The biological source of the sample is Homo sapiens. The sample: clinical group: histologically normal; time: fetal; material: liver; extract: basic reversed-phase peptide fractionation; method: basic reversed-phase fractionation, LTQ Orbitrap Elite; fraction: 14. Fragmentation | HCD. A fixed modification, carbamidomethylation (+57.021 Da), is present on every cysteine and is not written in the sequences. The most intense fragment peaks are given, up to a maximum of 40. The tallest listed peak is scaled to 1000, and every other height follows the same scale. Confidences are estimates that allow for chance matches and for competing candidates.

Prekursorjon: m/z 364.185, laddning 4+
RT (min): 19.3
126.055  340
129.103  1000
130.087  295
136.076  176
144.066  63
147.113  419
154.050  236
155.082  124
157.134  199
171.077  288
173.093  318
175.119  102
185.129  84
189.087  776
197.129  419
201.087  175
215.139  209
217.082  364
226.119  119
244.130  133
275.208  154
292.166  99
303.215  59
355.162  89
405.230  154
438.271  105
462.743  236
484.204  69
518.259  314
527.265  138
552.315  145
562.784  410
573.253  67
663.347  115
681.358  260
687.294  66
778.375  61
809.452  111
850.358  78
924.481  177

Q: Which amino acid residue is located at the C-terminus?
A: That is lysine (K).

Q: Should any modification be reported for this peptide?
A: No, none.

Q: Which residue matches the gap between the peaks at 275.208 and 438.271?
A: A difference of 163.063 is observed; it matches tyrosine (Y), residue mass 163.063.

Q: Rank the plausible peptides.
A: SELAEDKENYKK
Certainty: secure

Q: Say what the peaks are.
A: 129.10 [y1-H2O], 130.09 [y1-NH3], 136.08 [imm. Y], 147.11 [y1], 157.13 [internal-LA-CO], 173.09 [internal-AE-CO], 185.13 [internal-LA], 189.09 [a2], 201.09 [internal-AE], 217.08 [b2], 244.13 [internal-DK], 275.21 [y2], 292.17 [internal-YK], 405.23 [y6 2+], 438.27 [y3], 462.74 [y7 2+], 518.26 [y8-H2O 2+], 527.27 [y8 2+], 552.32 [y4], 562.78 [y9 2+], 663.35 [y5-H2O], 681.36 [y5], 809.45 [y6], 924.48 [y7]

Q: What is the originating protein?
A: Heat shock protein HSP 90-beta (HSP90AB1, P08238), residues 417 to 428.

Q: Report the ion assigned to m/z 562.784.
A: mz=562.784; ion=y9 2+; description=the last 9 residues (AEDKENYKK), charge 2+